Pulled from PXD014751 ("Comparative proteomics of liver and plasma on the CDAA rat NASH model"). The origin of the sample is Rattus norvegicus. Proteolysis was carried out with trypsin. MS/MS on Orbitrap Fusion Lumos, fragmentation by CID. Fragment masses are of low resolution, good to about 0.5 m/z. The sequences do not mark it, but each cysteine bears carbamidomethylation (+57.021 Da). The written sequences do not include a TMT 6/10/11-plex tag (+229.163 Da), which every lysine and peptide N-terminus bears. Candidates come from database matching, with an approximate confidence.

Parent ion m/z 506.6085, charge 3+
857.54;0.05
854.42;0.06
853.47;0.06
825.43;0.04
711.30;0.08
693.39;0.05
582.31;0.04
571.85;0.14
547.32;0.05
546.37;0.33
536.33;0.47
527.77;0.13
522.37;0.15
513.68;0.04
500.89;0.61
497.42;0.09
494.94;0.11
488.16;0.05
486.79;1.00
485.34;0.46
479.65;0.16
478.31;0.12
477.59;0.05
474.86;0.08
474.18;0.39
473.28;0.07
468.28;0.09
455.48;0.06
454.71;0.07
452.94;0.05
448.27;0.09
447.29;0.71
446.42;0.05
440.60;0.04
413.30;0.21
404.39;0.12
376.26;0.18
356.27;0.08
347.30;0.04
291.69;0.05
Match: THNENM[+15.9949]VAK (99%)
Chemical formula: C58[13C]8H110N16[15N]2O20S
Mass error: -2.4 ppm
Explained intensity: 64%
Cleavages seen: 7 of 8
Observed mass: 1516.804 Da
Fragment ions: 291.69 = b3++ | 356.27 = b4++ | 376.26 = y1+ | 404.39 = y5++ or b5-H2O++ | 413.30 = b5++ | 447.29 = y2+ | 448.27 = y2+ isotope | 468.28 = b2+ | 486.79 = b6++ | 500.89 = prec-H2O+++ | 536.33 = b7++ | 546.37 = y3+ | 547.32 = y3+ isotope | 571.85 = b8++ | 582.31 = b3+ | 711.30 = b4+ | 825.43 = b5+